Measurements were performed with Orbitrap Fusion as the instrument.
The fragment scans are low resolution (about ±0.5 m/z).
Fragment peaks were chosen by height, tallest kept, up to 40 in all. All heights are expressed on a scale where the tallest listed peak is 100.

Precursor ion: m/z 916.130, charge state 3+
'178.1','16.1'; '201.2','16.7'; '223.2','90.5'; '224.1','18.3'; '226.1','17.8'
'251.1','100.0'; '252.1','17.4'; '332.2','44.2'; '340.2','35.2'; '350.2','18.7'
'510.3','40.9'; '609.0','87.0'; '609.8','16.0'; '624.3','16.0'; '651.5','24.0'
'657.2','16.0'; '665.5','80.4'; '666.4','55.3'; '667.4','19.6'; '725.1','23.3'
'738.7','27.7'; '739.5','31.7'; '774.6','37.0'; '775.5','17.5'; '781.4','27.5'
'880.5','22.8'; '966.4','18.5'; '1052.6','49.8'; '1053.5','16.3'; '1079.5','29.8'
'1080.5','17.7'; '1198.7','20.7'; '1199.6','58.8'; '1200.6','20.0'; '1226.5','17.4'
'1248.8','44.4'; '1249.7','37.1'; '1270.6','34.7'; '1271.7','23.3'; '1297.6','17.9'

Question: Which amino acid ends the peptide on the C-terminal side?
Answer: K, lysine.

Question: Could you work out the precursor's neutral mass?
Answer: The m/z less the proton mass (1.00728), all multiplied by 3, is 2745.368 Da.

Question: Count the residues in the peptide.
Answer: Its length is 26 residues.

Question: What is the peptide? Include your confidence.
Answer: HLVGGER(+10.01)DPMNLFAFGDVDGVGINAK(+8.01)
Confidence: very strong

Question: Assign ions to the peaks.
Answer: {"223.2": "a(2)", "226.1": "y(2)", "251.1": "b(2)", "332.2": "b(3)-18", "340.2": "y(3)", "350.2": "b(3)", "510.3": "y(5)", "609.0": "b(11)^2+", "665.5": "b(12)^2+", "666.4": "y(7)", "667.4": "y(7) isotope", "738.7": "b(13)^2+", "774.6": "b(14)^2+", "781.4": "y(8)", "880.5": "y(9)", "1052.6": "y(11)", "1053.5": "y(11) isotope", "1199.6": "y(12)", "1200.6": "y(12) isotope", "1248.8": "y(24)^2+", "1270.6": "y(13)", "1271.7": "y(13) isotope"}

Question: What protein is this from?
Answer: NHL repeat-containing protein 2 (NHLRC2, Q8NBF2), residues 448 to 473.

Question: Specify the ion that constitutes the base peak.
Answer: What appears at m/z 251.1 is b(2), namely the first 2 residues (HL), charge 1+.